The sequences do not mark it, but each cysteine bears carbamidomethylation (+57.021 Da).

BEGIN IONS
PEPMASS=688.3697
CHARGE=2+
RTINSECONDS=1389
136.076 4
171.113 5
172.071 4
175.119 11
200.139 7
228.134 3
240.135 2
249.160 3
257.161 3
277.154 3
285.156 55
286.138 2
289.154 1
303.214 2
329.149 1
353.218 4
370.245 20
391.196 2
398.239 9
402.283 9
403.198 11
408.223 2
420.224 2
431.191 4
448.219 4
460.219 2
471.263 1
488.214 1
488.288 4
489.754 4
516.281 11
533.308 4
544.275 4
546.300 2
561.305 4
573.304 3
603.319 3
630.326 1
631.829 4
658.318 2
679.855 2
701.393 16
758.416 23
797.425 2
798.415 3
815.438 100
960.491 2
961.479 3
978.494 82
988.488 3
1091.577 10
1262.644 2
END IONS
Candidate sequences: {"LGNLYGGPSDVKR": "99%"}
Mods: none; Chemical formula: C60H98N18O19; Error: -0.5 ppm; Intensity explained: 88%; Bonds covered: 10 of 12; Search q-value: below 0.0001; From protein: cAMP-dependent protein kinase (SMACR_07080, A0A8S8ZHK5); Position in protein: 462-474; Organism: Sordaria macrospora; Measured neutral mass: 1374.725 Da
What each peak is: y8+ (815.438), y9+ (978.494), b3+ (285.156), y7+ (758.416), a4+ (370.245), y6+ (701.393), y1+ (175.119), y10+ (1091.577), y3+ (402.283), b4+ (398.239), int(NL-CO) (200.139), b2+ (171.113), int(GNLY) (448.219), a5+ (533.308), y9++ (489.754), imm. Y (136.076), b5-NH3+ (544.275), b5+ (561.305), y12++ (631.829), int(GN) (172.071), a3+ (257.161), int(NL) (228.134), y8-NH3+ (798.415), y9-NH3+ (961.479), int(LY-CO) (249.160), int(LY) (277.154), y11++ (603.319), y10++ (546.300), y2+ (303.214), parent-NH3++ (679.855), y8-H2O+ (797.425), int(NLY) (391.196), y12+ (1262.644), y8++ (408.223), b7-NH3+ (658.318), y9-H2O+ (960.491)

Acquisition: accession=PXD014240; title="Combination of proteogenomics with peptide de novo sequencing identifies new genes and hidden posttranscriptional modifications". Species sampled: Sordaria macrospora. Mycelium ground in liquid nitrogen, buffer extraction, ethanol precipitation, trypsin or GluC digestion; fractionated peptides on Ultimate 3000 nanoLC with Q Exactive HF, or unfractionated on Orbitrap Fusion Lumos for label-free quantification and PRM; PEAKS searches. Sample conditions: strain: R19027 (wild type); genotype: wild type; genome: PRJNA391581; material: mycelium; time: 7 days; medium: BMM liquid medium; method: trypsin digestion, pH 8. The digestion used trypsin.